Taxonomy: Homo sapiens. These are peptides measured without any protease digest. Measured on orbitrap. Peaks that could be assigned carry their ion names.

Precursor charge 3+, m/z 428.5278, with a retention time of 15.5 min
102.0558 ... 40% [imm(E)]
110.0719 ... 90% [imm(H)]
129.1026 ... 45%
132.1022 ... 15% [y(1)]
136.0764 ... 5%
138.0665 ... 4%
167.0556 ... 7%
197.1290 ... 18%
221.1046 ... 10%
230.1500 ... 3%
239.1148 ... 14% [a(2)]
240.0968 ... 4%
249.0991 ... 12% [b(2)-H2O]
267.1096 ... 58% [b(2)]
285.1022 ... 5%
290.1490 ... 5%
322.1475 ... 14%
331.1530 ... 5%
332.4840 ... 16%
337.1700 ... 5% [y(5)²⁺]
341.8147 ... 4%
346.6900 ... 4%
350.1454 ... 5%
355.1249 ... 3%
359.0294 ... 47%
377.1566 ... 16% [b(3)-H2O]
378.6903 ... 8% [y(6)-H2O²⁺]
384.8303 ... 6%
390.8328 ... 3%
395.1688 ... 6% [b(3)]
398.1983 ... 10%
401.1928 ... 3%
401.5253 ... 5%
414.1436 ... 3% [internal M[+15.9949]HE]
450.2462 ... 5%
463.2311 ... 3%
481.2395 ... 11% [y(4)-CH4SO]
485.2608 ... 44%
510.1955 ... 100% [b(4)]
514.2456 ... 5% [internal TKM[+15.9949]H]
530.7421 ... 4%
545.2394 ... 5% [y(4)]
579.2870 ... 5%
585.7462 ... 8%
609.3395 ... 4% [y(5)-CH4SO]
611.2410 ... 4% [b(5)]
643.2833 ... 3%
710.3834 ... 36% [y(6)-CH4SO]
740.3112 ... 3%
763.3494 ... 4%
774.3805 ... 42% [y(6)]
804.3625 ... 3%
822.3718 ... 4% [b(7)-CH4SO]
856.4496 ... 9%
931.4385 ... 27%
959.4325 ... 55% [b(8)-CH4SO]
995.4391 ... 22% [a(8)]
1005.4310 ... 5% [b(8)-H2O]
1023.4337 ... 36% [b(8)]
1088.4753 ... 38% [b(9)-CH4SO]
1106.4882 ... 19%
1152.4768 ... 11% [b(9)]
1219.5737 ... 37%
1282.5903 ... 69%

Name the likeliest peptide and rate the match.
- HEQDTKM[+15.9949]HEI: 99%